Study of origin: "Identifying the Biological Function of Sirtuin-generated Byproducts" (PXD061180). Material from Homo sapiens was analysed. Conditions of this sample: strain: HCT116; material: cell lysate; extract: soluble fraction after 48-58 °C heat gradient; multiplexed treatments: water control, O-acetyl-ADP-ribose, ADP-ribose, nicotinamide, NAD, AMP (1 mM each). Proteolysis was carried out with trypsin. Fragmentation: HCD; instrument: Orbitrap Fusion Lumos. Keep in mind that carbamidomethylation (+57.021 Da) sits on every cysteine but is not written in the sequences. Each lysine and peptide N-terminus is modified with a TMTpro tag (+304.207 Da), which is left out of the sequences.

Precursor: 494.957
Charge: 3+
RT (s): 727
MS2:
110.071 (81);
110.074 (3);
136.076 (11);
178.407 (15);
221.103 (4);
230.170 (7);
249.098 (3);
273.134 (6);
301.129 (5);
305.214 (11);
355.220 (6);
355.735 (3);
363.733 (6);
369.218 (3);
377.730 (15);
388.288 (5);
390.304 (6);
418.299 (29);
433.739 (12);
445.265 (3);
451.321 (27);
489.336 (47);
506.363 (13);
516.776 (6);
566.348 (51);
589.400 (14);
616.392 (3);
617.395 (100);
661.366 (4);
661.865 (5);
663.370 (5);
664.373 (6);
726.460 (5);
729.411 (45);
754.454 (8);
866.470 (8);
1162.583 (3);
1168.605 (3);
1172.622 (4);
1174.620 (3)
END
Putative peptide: LAQHYDK [99%]
Intensity explained: 83%
Protein's organism: Homo sapiens
Precursor neutral mass: 1481.849 Da
Cleavage: one end was not made by the enzyme
Residues the ladder does not order: none
Annotated peaks: 110.07: H immonium, 136.08: Y immonium, 273.13: int(HY-CO), 301.13: int(HY), 305.21: intact tag, 369.22: b4-NH3++, 377.73: b4++, 390.30: a1, 418.30: b1, 433.74: y4++, 451.32: y1, 489.34: b2, 516.78: b6++, 566.35: y2, 589.40: a3, 617.40: b3, 726.46: a4, 729.41: y3, 754.45: b4, 866.47: y4